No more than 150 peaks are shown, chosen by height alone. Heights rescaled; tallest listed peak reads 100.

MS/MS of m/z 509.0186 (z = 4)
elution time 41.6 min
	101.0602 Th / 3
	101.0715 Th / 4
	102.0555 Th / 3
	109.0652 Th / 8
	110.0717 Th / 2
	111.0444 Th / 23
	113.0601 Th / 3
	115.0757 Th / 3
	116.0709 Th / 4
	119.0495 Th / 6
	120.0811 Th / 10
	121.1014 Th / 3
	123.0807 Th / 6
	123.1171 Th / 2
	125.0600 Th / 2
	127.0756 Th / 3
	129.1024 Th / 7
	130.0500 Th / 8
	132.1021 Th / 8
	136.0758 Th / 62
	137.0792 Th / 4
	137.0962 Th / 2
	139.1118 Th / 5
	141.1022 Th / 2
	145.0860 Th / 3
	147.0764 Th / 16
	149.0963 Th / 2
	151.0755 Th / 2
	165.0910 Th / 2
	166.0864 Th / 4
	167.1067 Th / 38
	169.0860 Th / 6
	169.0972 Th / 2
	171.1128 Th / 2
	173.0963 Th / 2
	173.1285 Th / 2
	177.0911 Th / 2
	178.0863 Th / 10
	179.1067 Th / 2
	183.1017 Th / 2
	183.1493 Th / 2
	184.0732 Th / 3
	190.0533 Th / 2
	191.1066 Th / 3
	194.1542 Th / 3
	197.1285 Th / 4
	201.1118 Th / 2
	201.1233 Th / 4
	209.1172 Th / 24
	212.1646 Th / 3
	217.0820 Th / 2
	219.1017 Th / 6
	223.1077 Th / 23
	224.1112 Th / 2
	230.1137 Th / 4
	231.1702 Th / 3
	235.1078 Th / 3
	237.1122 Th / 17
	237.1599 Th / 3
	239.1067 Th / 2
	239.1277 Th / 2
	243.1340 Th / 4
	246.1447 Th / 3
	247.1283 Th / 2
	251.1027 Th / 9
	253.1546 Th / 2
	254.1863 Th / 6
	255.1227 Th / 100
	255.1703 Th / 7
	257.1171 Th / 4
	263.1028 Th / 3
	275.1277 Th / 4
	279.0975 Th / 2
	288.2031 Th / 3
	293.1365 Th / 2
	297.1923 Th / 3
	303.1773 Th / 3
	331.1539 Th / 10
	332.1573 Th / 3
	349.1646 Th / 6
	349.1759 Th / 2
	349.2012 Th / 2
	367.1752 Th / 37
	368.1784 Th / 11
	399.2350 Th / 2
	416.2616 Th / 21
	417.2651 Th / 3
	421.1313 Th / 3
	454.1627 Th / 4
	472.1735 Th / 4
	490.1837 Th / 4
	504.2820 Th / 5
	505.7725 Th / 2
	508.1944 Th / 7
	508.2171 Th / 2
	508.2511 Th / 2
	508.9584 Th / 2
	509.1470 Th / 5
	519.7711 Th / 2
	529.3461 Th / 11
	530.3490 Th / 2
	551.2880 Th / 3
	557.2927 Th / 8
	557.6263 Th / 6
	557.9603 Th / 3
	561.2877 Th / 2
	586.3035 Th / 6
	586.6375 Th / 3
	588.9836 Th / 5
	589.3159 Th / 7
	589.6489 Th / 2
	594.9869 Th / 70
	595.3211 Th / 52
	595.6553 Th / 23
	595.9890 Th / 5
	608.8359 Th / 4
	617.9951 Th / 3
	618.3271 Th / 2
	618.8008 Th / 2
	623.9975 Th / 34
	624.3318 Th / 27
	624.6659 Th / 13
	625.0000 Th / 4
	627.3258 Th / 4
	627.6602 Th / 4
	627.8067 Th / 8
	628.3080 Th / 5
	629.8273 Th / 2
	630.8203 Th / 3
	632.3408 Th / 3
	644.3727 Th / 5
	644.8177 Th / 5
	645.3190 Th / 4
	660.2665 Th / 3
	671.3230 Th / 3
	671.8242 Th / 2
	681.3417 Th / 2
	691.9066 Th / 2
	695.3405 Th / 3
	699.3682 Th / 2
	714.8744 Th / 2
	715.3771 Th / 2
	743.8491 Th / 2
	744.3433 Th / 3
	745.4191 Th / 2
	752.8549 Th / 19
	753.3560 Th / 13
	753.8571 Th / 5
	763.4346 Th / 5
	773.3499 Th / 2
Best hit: YSPRTPDRVSETDIQRL 99%
Modified residues: none | Chemical formula: C86H141N27O30 | Calculated monoisotopic mass: 2032.0338 Da | Share of listed intensity explained: 41% | Backbone bonds with an ion: 10 of 16 | Source protein: Neuroendocrine protein 7B2 (Scg5, P12961) | Location: 27-43 | Taxon: Mus musculus | Order taken from the database: P3-T5, P6-D7, R8-E11
Identified fragments: 101.0715 -> immonium Q; 102.0555 -> immonium E; 132.1021 -> y1; 136.0758 -> immonium Y; 137.0792 -> immonium Y 13C; 223.1077 -> a2; 224.1112 -> a2 13C; 251.1027 -> b2; 288.2031 -> y2; 399.2350 -> y3-NH3; 416.2616 -> y3; 417.2651 -> y3 13C; 529.3461 -> y4; 530.3490 -> y4 13C; 594.9869 -> y15+++; 595.3211 -> y15+++ 13C; 595.6553 -> y15+++ 13C2; 595.9890 -> y15+++ 13C3; 608.8359 -> y10++; 623.9975 -> y16+++; 624.3318 -> y16+++ 13C; 624.6659 -> y16+++ 13C2; 625.0000 -> y16+++ 13C3; 644.3727 -> y5; 644.8177 -> b11++; 645.3190 -> b11++ 13C; 695.3405 -> b12++; 714.8744 -> y12++; 715.3771 -> y12++ 13C; 743.8491 -> b13-H2O++; 744.3433 -> b13-NH3++; 745.4191 -> y6; 752.8549 -> b13++; 753.3560 -> b13++ 13C; 753.8571 -> b13++ 13C2

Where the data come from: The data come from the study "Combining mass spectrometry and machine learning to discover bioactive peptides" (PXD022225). Biological source: Mus musculus. Experimental condition: material: brain; strain: C57BL/KS; genotype: Lepr db/+; health: lean control; time: age 15 weeks. Proteolytic digestion was not part of the sample preparation. The experiment used HCD for fragmentation.